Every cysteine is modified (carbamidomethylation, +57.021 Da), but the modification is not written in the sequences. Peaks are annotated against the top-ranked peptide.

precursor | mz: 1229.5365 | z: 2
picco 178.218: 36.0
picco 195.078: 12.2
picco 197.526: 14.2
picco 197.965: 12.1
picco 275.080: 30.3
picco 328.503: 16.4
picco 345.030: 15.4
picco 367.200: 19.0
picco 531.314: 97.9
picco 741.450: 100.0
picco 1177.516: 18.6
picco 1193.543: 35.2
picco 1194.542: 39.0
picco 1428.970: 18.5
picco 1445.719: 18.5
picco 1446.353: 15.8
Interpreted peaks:
ion	m/z
b2	275.080
y5	531.314
y7	741.450
y13	1445.719
Best candidate: NCSGTFCDACSTNELPLPSSIK - 60%

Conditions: Species of origin: Homo sapiens. The protease used was trypsin. Data acquired on Orbitrap Fusion Lumos.